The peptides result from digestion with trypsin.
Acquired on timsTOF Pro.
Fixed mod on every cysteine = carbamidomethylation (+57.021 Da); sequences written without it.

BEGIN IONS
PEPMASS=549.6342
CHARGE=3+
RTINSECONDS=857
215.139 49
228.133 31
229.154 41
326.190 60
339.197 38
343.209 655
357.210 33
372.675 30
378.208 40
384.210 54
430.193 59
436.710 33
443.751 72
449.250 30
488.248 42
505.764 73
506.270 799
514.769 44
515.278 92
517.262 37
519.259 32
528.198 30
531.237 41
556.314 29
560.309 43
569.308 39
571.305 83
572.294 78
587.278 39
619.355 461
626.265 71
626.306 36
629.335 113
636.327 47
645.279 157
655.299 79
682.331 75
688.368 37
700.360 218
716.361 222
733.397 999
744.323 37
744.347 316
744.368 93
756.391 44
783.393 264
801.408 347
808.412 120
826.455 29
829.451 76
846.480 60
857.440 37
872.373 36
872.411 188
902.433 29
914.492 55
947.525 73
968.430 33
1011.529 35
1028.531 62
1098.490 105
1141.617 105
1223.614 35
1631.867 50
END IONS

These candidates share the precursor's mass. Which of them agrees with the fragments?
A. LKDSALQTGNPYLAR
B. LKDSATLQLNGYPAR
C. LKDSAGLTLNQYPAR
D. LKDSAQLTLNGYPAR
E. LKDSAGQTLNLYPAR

(E)
Totals of matched b and y ions: 7 for A, 6 for B, 7 for C, 6 for D and 16 for E.

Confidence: 0.99
Peak identities: 215.139 int TL, 228.133 int LN, 339.197 b_3-H2O, 343.209 y_3, 357.210 b_3, 488.248 int NLYP, 505.764 b_10-H2O^2, 506.270 y_4, 514.769 b_10^2, 515.278 b_5, 571.305 b_11^2, 572.294 b_6, 619.355 y_5, 700.360 b_7, 716.361 y_6-NH3, 733.397 y_6, 783.393 b_8-H2O, 801.408 b_8, 829.451 y_7-NH3, 846.480 y_7, 914.492 b_9, 947.525 y_8, 1028.531 b_10, 1141.617 b_11